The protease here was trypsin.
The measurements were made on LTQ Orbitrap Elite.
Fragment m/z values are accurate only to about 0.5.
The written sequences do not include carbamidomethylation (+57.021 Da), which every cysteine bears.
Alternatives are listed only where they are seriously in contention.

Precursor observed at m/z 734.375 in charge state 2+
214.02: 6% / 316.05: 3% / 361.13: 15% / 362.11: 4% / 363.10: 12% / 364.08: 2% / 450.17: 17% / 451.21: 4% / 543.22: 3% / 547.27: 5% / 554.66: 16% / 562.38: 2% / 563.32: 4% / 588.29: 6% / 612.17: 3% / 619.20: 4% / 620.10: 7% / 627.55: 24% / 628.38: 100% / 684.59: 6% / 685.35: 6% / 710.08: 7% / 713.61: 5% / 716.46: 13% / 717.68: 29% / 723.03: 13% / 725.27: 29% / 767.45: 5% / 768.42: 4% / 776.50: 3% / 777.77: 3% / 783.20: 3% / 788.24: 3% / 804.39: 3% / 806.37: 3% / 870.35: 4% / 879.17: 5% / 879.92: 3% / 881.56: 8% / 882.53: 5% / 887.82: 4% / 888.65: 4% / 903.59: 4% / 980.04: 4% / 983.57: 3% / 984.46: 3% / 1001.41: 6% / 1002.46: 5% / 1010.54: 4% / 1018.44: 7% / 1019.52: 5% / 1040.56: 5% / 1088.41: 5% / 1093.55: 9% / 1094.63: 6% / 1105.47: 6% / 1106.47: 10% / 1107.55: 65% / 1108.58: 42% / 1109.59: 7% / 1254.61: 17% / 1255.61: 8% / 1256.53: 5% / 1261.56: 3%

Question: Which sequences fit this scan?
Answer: VNFPENGFLSPDK[+4.0251], near certain

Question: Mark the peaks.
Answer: y3 = 363.10, y4 = 450.17, y5 = 563.32, y7 = 767.45, y8 = 881.56, y9 = 1010.54, y10 = 1107.55, y10^2 = 554.66, y11 = 1254.61, b2 = 214.02, b3 = 361.13, b9 = 1018.44, b10 = 1105.47, b9-NH3 = 1001.41, b10-NH3 = 1088.41, precursor-H2O^2 = 725.27, b3+i = 362.11, y3+i = 364.08, y4+i = 451.21, y8+i = 882.53, b9-NH3+i = 1002.46, b9+i = 1019.52, y10+i = 1108.58, y11+i = 1255.61

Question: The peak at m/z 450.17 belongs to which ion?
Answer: m/z 450.17 = y4; the last 4 residues (SPDK), charge 1+.

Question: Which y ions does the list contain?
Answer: y3, y4, y5, y7, y8, y9, y10 and y11.

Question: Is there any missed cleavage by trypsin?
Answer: Count: 0.